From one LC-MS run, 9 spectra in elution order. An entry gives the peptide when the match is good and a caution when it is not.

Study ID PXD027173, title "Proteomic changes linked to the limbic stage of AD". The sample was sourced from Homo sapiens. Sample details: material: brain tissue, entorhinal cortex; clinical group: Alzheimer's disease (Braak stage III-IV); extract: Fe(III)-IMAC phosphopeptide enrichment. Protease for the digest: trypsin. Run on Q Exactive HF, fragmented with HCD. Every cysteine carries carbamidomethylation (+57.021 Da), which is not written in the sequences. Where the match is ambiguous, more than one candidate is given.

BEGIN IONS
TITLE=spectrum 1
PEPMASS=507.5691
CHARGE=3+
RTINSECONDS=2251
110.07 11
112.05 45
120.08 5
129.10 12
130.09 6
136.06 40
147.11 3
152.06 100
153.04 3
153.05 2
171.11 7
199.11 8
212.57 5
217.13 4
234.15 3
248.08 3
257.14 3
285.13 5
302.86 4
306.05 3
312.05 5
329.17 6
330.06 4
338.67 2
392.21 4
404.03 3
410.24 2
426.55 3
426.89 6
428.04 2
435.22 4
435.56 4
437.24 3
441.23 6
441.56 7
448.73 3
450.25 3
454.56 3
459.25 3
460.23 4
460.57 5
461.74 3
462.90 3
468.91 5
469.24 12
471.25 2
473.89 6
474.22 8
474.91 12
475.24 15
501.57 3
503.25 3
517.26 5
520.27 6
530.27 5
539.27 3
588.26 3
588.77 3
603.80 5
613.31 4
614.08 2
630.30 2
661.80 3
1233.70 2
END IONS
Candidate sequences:
- TPFHTS[Phospho]LHQGTSK (weak)
- TPFHT[Phospho]SLHQGTSK (weak)
Peaks accounted for under the best match: prec-H3PO4+++ M+1 475.24; y1-H2O 129.10; prec-H3PO4+++ 474.91; imm H 110.07; b2 199.11; y12+++ M+1 474.22; a2 171.11; y6++ 329.17; y12+++ 473.89; y1-NH3 130.09; y5 520.27; imm F 120.08; y4 392.21; y1 147.11; y10-H3PO4++ 539.27; y2 234.15; prec-H2O+++ 501.57; y10++ M+1 588.77; y5-NH3 503.25; y11++ 661.80; y10++ 588.26

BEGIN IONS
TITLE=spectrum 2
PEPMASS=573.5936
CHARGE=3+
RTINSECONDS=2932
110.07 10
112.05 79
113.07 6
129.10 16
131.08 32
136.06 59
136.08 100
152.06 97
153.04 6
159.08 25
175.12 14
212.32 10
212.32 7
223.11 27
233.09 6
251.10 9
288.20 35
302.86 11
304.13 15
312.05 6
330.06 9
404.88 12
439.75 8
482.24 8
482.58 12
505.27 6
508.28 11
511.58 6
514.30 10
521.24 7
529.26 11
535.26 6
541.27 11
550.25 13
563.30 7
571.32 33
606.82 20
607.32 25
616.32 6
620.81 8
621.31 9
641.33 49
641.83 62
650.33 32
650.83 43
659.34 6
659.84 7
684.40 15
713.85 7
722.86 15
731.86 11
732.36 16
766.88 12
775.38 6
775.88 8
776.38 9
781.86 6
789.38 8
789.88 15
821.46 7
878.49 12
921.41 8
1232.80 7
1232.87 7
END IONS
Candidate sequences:
- ASYSS[Phospho]QHGHLGPELR (strong)
Elemental formula: C70H108N23O26P
Peaks accounted for: imm Y 136.08; y12-H3PO4++ M+1 650.83; y2 288.20; y5 571.32; a2 131.08; y12-H3PO4++ 650.33; y11-H3PO4++ M+1 607.32; b2 159.08; y11-H3PO4++ 606.82; y13-H3PO4++ M+1 732.36; b3-H2O 304.13; y6 684.40; y1 175.12; y8 878.49; y9++ 508.28; y13-H3PO4++ 731.86; imm H 110.07; y4 514.30; y14-H3PO4++ M+2 776.38; y8++ 439.75; y14-H3PO4++ M+1 775.88; y7 821.46; y10-H2O++ 563.30; y14-H3PO4++ 775.38

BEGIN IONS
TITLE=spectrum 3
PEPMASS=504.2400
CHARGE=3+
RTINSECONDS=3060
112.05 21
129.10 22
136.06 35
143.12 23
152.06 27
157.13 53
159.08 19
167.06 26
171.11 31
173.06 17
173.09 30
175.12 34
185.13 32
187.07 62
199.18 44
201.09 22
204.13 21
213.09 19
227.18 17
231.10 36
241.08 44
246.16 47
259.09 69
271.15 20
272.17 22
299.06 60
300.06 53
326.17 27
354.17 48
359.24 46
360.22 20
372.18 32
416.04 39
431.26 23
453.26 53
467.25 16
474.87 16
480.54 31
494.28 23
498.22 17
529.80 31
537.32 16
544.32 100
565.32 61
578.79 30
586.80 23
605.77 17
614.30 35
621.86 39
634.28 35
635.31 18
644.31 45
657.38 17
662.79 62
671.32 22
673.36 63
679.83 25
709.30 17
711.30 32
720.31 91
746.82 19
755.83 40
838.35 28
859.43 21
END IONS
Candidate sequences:
- RNS[Phospho]LTGEEGQLAR (very strong)
Elemental formula: C57H100N21O25P
Peaks accounted for: y5 544.32; y6 673.36; b4-H3PO4 453.26; y2 246.16; y3 359.24; b5-H2O 634.28; y1 175.12; b7 838.35; y8 859.43; b2 271.15; b6 709.30

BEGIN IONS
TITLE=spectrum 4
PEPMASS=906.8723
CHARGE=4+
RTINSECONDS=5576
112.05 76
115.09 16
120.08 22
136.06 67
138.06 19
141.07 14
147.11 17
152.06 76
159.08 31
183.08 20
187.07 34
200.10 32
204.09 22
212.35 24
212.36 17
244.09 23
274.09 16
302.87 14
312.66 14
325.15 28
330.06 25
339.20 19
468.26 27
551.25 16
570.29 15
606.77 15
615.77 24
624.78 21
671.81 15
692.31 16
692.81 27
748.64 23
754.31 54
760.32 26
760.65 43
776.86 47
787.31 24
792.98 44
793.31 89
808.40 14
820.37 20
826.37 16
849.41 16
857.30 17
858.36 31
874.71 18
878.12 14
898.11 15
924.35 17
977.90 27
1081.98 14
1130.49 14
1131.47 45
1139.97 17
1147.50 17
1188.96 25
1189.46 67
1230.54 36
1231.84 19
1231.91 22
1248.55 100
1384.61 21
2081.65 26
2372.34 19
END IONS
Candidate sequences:
- GEGSSSLHASSFTPGTS[Phospho]PTSVSSLDEDSDSS[Phospho]PSHK (weak)
- GEGSSSLHASSFTPGTS[Phospho]PTSVSSLDEDSDS[Phospho]SPSHK (very weak)
- GEGSSSLHASSFTPGT[Phospho]SPTSVSSLDEDSDSS[Phospho]PSHK (very weak)
Peaks accounted for under the best match: b13 1248.55; y22+++ M+1 793.31; y22++ M+1 1189.46; y22+++ 792.98; b13-H2O 1230.54; b2 187.07; a2 159.08; y4 468.26; y18++ 977.90; b15-H2O++ 692.81; y22++ 1188.96; b13-H2O++ 615.77; b3 244.09; imm F 120.08; b15-H2O 1384.61; b13++ 624.78; y1 147.11; y22-H3PO4++ 1139.97; b12 1147.50; y8 924.35; b9 826.37; y6-H3PO4++ 312.66

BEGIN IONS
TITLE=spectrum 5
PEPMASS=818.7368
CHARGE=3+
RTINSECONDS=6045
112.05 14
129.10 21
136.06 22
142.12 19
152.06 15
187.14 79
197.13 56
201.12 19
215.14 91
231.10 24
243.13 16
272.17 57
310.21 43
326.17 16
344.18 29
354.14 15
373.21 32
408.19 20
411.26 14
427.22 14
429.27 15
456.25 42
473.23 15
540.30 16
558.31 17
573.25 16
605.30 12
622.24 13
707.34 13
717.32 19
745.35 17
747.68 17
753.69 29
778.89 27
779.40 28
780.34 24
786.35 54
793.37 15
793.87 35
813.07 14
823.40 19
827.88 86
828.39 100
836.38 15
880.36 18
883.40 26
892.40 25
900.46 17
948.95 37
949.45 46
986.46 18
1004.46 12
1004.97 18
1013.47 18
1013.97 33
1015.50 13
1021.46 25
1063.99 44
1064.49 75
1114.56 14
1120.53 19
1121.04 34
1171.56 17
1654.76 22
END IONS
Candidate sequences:
- ITLTEIEPSVETTTQEKT[Phospho]PEK (strong)
Elemental formula: C102H173N24O43P
Peaks accounted for: y14++ M+1 828.39; b2 215.14; y14++ 827.88; a2 187.14; y18++ M+1 1064.49; b2-H2O 197.13; y16++ M+1 949.45; y18++ 1063.99; b3-H2O 310.21; y4-H3PO4 456.25; y16++ 948.95; y19++ M+1 1121.04; y17++ M+1 1013.97; y3 373.21; int LTE 344.18; y14-H3PO4++ M+1 779.40; y14-H3PO4++ 778.89; y15-H2O++ 883.40; y15++ 892.40; int TE 231.10; y14 1654.76; y1-H2O 129.10; y19++ 1120.53; y17-H2O++ M+1 1004.97; y17++ 1013.47; b5 558.31; int EI 243.13; b5-H2O 540.30; int LTE-H2O 326.17; int TEIE 473.23; b4 429.27; b4-H2O 411.26; prec-NH3+++ 813.07; int IEPS 427.22; y17-H2O++ 1004.46

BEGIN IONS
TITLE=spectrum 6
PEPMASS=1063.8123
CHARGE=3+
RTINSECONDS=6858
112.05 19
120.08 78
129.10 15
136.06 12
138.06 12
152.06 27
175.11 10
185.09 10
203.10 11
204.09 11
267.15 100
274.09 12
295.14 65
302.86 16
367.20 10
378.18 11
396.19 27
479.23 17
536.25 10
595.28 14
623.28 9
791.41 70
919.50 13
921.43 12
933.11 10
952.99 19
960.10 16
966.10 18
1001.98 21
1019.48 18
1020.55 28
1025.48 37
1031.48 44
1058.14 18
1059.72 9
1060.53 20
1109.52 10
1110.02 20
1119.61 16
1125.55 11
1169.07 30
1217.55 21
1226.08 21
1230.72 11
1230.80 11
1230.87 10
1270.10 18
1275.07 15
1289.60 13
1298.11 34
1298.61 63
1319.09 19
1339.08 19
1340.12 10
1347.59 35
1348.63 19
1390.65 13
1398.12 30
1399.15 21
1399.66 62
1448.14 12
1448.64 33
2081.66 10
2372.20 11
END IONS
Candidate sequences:
- FFTTGSDSESESSLS[Phospho]GEELVTKPVGGNYGK (weak)
- FFTTGSDSESESS[Phospho]LSGEELVTKPVGGNYGK (very weak)
- FFTTGSDSES[Phospho]ESSLSGEELVTKPVGGNYGK (very weak)
- FFTTGSDSESES[Phospho]SLSGEELVTKPVGGNYGK (very weak)
Peaks accounted for under the best match: a2 267.15; imm F 120.08; y8 791.41; b2 295.14; y26-H3PO4++ M+1 1298.61; y28-H3PO4++ M+1 1399.66; y26-H3PO4++ 1298.11; y28++ M+1 1448.64; y10 1020.55; b3 396.19; y28-H3PO4++ 1399.15; y24-H3PO4++ 1226.08; y23++ 1217.55; y21-H3PO4++ 1060.53; y21++ M+1 1110.02; y27-H3PO4++ 1348.63; prec-NH3+++ 1058.14; b4-H2O 479.23; y11 1119.61; y24++ 1275.07; y1-H2O 129.10; y6 595.28; y9 919.50; y28++ 1448.14; int TT 203.10; b3-H2O 378.18; y3 367.20; int TT-H2O 185.09; int TT-CO 175.11; y21++ 1109.52; b5-H2O 536.25; b6-H2O 623.28

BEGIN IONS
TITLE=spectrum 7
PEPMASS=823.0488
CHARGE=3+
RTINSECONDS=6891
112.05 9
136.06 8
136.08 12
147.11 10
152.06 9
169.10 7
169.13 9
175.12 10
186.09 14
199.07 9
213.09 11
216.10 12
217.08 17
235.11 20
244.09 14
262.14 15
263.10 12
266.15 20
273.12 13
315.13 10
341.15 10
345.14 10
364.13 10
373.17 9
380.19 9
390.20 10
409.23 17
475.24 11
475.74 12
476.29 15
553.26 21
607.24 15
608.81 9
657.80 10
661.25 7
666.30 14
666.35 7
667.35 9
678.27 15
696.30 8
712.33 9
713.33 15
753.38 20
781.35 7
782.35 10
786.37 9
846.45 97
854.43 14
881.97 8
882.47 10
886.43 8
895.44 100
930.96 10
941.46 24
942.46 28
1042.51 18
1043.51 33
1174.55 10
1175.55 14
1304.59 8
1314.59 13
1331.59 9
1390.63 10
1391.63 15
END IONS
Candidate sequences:
- DFTNEAPPAPLPDASASPLS[Phospho]PHR (moderate)
- DFTNEAPPAPLPDAS[Phospho]ASPLSPHR (very weak)
Peaks accounted for under the best match: y17++ 895.44; a2 235.11; int APP 266.15; y3 409.23; b5 607.24; int PPAPL 476.29; b6 678.27; int NE 244.09; y12 1314.59; b2 263.10; int TN 216.10; int PD 213.09; y18++ 930.96; y1 175.12; y12++ 657.80; y18-H3PO4++ M+1 882.47; int TNE 345.14; int NEA 315.13; y12-H3PO4++ 608.81; y6 786.37; y18-H3PO4++ 881.97; y17-H2O++ 886.43; b6-NH3 661.25; int AP 169.10

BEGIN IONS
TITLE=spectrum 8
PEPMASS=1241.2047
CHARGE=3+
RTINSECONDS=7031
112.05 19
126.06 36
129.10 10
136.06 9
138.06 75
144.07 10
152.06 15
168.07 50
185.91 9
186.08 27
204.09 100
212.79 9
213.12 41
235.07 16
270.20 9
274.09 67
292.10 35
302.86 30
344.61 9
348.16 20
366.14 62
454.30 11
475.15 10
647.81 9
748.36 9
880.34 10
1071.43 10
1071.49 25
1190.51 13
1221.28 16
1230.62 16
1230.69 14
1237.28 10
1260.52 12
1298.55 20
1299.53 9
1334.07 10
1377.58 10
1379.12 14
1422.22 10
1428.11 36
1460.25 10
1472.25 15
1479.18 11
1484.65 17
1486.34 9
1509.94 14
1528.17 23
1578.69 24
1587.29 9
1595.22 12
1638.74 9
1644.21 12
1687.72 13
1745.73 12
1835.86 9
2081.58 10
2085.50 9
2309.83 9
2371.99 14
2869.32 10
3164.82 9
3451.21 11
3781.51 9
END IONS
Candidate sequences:
- M[Oxidation]SLSMTSITSASEAS[Phospho]PEHGPEPGPEDSVEACPPIK (strong)
Elemental formula: C151H242N39O62PS3
Peaks accounted for: y27++ 1428.11; y20++ 1071.49; y30++ 1578.69; y29++ 1528.17; b3 348.16; y24++ 1298.55; y28++ 1484.65; b2 235.07; y27-H3PO4++ 1379.12; y22++ 1190.51; y32++ 1687.72; y31-H3PO4++ 1595.22; y31++ 1644.21; y29-H3PO4++ 1479.18; y4 454.30; y25++ 1334.07; y1-H2O 129.10; y26++ 1377.58; y32-H3PO4++ 1638.74; y14++ 748.36

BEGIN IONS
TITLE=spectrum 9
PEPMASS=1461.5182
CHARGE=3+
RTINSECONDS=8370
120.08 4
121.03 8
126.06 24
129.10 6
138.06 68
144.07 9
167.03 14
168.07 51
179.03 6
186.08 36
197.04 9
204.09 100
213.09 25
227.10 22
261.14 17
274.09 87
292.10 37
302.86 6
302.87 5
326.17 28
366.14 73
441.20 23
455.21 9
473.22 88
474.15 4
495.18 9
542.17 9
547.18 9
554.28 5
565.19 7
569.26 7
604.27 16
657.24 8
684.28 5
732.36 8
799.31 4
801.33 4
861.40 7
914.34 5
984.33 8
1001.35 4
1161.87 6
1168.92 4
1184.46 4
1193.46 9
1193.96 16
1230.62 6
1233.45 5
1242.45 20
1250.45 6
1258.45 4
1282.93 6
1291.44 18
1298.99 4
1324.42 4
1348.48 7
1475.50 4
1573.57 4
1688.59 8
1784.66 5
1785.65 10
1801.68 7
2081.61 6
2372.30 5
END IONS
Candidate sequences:
- FSEMM[Oxidation]NNMGGDEDVDLPEVDGADDDS[Phospho]QDS[Phospho]DDEKMPDLE (weak)
- FSEMMNNM[Oxidation]GGDEDVDLPEVDGADDDS[Phospho]QDS[Phospho]DDEKMPDLE (weak)
- FSEM[Oxidation]MNNMGGDEDVDLPEVDGADDDS[Phospho]QDS[Phospho]DDEKMPDLE (very weak)
Peaks accounted for under the best match: y4 473.22; int DLP 326.17; int PEVD 441.20; y22-H3PO4++ 1242.45; y22++ 1291.44; y2 261.14; y5 604.27; b16-NH3 M+1 1785.65; y4-H2O 455.21; y6 732.36; b8-NH3 984.33; b15 1688.59; y7 861.40; int PEVDGA 569.26; b16 1801.68; y22-NH3++ 1282.93; b16-NH3 1784.66; imm F 120.08; b8 1001.35; b14 1573.57; y10 1258.45; y23-H3PO4++ 1298.99